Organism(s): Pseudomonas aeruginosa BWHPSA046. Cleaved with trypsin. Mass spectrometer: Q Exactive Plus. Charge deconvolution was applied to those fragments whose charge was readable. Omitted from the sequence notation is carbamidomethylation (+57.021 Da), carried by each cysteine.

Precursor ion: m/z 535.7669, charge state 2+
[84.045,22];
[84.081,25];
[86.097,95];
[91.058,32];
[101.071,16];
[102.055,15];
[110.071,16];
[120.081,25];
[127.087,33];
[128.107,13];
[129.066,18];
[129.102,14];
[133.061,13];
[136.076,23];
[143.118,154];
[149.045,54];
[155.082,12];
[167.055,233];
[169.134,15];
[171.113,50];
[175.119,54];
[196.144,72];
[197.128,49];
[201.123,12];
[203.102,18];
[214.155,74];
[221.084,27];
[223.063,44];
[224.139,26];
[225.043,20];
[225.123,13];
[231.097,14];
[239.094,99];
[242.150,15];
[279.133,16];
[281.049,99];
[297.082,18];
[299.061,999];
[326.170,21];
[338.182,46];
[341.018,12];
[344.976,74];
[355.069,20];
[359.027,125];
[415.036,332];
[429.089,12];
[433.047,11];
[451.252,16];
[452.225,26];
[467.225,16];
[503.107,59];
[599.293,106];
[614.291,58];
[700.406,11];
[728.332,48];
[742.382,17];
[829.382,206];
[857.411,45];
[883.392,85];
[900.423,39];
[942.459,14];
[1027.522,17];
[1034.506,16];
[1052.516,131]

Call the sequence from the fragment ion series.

The precursor ion at m/z 535.7669 carries charge 2+, so its neutral mass is 1069.519 Da.

In the y series, reading runs from the C-terminus and begins at water plus a proton (19.018):
y1 175.119: +156.101 = R
y2 338.182: +163.063 = Y
y3 452.225: +114.043 = N
y4 599.293: +147.068 = F
y5 728.332: +129.039 = E
y6 829.382: +101.050 = T
y7 942.459: +113.077 = L/I
The last y ion falls 128.07 short of MH+, which corresponds to Q

matched_peptide = QITEFNYR; calculated_mass = 1069.519 Da. Telling L from I takes more than these masses.

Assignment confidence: confident
Ions assigned: 84.045 immonium E-H2O | 86.097 immonium L/I | 101.071 a1 | 102.055 immonium E | 120.081 immonium F | 136.076 immonium Y | 175.119 y1 | 214.155 a2 | 224.139 b2-H2O | 225.123 b2-NH3 | 242.150 b2 | 326.170 b3-NH3 | 338.182 y2 | 452.225 y3 | 599.293 y4 | 728.332 y5 | 829.382 y6 | 942.459 y7